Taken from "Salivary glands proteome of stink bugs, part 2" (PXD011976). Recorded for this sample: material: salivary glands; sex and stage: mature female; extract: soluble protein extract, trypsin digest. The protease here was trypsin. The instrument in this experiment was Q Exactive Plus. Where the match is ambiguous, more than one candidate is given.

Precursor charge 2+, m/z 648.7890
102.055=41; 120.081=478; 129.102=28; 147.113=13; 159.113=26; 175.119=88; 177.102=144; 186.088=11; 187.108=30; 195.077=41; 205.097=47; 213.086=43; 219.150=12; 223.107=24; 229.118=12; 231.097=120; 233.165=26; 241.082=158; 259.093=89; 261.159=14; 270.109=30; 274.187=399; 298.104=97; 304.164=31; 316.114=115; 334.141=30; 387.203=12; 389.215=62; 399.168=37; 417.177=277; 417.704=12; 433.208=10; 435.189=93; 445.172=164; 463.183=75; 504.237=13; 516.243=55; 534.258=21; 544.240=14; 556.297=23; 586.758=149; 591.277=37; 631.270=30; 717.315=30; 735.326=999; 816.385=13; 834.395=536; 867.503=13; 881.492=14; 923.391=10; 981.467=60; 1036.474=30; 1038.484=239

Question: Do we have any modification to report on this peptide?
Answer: No, none to report.

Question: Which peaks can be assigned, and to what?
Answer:
| m/z | ion |
|---|---|
| 175.119 | y(1)+ +R |
| 274.187 | y(2)+ +V |
| 389.215 | y(3)+ +D |
| 504.237 | y(4)+ +D |
| 591.277 | y(5)+ +S |
| 735.326 | y(7)+ +SG |
| 834.395 | y(8)+ +V |
| 417.704 | y(8)++ |
| 981.467 | y(9)+ +F |
| 1038.484 | y(10)+ +G |
| 259.093 | b(2)+ +EE |
| 316.114 | b(3)+ +G |
| 463.183 | b(4)+ +F |
| 717.315 | y(7)-H2O+ |
| 816.385 | y(8)-H2O+ |
| 241.082 | b(2)-H2O+ |
| 298.104 | b(3)-H2O+ |
| 445.172 | b(4)-H2O+ |
| 544.240 | b(5)-H2O+ |
| 631.270 | b(6)-H2O+ |
| 102.055 | a(1)+ |
| 231.097 | a(2)+ |
| 435.189 | a(4)+ |
| 159.113 | int(VS-CO) |
| 177.102 | int(GF-CO) |
| 187.108 | int(VS) |
| 205.097 | int(GF) |
| 304.164 | int(GFV) |
| 334.141 | int(EGF) |
| 433.208 | int(EGFV) |
| 120.081 | F immonium |

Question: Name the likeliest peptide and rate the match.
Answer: EEGFVSGSDDVR - 99%

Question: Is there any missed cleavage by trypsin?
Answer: It has none.

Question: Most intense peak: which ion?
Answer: mz=735.326; ion=y(7)+; description=the last 7 residues (SGSDDVR), charge 1+

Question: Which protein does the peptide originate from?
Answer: IGF-II mRNA-binding protein (NEZAVI_LOCUS5128, A0A9P0H3Q6), residues 446 to 457.

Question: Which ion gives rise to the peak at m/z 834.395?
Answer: It is y(8)+ at m/z 834.395: the last 8 residues (VSGSDDVR), charge 1+.